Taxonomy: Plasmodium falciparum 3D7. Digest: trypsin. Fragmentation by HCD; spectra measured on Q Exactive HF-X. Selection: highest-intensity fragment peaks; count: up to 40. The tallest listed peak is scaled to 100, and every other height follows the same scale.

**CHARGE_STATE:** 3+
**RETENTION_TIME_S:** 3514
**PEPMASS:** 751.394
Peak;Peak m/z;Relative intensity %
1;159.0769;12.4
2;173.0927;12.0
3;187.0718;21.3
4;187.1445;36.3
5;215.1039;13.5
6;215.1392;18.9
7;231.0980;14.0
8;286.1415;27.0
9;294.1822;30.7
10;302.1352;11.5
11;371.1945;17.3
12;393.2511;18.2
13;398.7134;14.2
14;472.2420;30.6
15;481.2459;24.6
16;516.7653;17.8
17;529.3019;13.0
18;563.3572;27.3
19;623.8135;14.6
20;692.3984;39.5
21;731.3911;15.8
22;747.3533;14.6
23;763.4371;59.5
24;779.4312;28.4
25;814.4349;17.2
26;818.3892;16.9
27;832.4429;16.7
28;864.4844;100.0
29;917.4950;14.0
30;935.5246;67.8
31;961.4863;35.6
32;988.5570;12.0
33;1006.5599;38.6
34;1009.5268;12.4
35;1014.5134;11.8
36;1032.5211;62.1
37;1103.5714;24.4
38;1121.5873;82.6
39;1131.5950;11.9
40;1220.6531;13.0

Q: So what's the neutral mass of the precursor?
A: 2251.160 Da, i.e. (m/z − 1.00728) × 3.

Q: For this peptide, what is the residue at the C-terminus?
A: Lysine (K)

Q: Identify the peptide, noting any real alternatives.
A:
* TLKGETTTEAVDAATAEK[+42.0106]VFK [0.90]

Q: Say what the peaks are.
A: 159.0769 (int. GE-CO) | 173.0927 (int. AT) | 187.0718 (int. GE) | 187.1445 (a2) | 215.1039 (int. VD) | 215.1392 (b2) | 231.0980 (int. ET) | 286.1415 (int. AVD) | 294.1822 (y2) | 302.1352 (int. TEA) | 371.1945 (int. AEK[+42.0106]) | 393.2511 (y3) | 472.2420 (b9-H2O²⁺) | 481.2459 (b9²⁺) | 516.7653 (b10²⁺) | 529.3019 (b5) | 563.3572 (y4) | 623.8135 (b12²⁺) | 692.3984 (y5) | 731.3911 (b7) | 763.4371 (y6) | 814.4349 (b8-H2O) | 832.4429 (b8) | 864.4844 (y7) | 935.5246 (y8) | 961.4863 (b9) | 988.5570 (y9-H2O) | 1006.5599 (y9) | 1014.5134 (b10-H2O) | 1032.5211 (b10) | 1103.5714 (y10-H2O) | 1121.5873 (y10) | 1131.5950 (b11) | 1220.6531 (y11)

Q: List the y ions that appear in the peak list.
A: y2, y3, y4, y5, y6, y7, y8, y9, y10 and y11.

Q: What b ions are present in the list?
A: b2, b5, b7, b8, b9, b10, b11 and b12.